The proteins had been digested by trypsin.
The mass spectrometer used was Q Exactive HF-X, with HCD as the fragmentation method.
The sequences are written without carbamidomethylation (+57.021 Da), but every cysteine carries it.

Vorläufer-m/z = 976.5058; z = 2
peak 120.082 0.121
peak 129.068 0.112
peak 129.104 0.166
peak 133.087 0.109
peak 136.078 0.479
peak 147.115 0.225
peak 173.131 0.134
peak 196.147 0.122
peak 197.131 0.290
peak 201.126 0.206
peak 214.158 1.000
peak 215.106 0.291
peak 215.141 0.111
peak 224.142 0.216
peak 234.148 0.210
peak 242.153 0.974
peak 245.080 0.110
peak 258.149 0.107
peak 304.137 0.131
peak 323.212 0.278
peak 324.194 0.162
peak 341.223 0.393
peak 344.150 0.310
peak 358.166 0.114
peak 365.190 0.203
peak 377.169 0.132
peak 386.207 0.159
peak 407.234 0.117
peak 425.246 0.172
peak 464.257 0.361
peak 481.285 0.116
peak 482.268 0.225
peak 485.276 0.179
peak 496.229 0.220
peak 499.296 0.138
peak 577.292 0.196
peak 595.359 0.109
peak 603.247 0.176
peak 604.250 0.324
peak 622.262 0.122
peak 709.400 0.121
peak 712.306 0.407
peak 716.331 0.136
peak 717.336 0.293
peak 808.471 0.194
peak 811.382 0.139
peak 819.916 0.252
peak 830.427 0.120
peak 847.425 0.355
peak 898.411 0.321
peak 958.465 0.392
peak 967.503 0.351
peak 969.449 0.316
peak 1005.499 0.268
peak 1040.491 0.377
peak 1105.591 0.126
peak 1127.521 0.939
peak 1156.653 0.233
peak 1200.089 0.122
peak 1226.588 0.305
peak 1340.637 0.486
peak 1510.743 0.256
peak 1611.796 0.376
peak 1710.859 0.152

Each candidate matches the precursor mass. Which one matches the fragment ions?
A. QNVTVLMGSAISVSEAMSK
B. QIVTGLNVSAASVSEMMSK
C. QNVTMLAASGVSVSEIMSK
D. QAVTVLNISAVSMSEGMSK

Answer: B

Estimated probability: 99%
Peak labels: 147.12 y1, 234.15 y2, 365.19 y3, 496.23 y4, 712.31 y6, 811.38 y7, 898.41 y8, 969.45 y9, 1040.49 y10, 1127.52 y11, 1226.59 y12, 1340.64 y13, 1510.74 y15, 1611.80 y16, 1710.86 y17, 242.15 b2, 341.22 b3, 499.30 b5, 129.10 y1-H2O, 847.43 y17-NH3(2+), 224.14 b2-H2O, 323.21 b3-H2O, 324.19 b3-NH3, 425.25 b4-NH3, 481.29 b5-H2O, 482.27 b5-NH3, 709.40 b7-NH3, 808.47 b8-NH3, 214.16 a2, 967.50 prec-H2O(2+), 173.13 internal-VT-CO, 201.13 internal-VT, 258.15 internal-VTG, 386.21 internal-TGLN